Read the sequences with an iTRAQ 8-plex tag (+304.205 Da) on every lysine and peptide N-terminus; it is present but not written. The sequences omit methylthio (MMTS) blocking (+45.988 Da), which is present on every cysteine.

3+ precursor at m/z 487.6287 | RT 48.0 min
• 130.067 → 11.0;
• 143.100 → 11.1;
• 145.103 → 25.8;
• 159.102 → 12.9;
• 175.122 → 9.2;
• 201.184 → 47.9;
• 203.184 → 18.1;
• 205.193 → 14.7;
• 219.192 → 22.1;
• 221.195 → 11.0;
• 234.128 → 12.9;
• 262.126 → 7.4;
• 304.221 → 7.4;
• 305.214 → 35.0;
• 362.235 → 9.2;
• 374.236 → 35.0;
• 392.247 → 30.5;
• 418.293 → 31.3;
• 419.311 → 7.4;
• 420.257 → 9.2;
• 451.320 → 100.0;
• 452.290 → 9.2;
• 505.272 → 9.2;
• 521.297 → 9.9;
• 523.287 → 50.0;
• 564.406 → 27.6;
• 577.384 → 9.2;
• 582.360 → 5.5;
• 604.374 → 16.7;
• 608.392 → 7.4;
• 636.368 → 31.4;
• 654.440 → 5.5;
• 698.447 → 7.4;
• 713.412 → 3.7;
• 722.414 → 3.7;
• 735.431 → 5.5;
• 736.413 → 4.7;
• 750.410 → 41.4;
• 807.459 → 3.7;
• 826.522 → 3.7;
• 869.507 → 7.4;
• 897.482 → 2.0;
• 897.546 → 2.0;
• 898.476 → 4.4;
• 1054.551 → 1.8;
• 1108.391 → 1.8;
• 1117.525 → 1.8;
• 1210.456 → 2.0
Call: SMLNFLK, near certain
Formula: C53[13C]14H113N15[15N]2O16S; Theoretical neutral mass: 1459.8682 Da; Explained intensity: 44%; Bond coverage: 6 of 6; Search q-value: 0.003; Protein: E3 ubiquitin-protein ligase HUWE1 (HUWE1, Q7Z6Z7); Residues: 510-516; Observed mass: 1459.864 Da; Residues whose order the peaks leave open: none
Identified fragments: y1+ (451.320), y2+ (564.406), b1+ (392.247), b2+ (523.287), b3+ (636.368), b4+ (750.410), b5+ (897.482), b2-H2O+ (505.272), a4+ (722.414), intact tag (305.214)

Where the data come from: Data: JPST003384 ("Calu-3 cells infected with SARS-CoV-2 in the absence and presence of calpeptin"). The sample was sourced from Homo sapiens. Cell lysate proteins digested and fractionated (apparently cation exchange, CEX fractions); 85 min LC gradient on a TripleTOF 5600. Recorded for this sample: strain: Calu-3; material: cells. Cleaved with trypsin. Instrument of acquisition: TripleTOF 5600.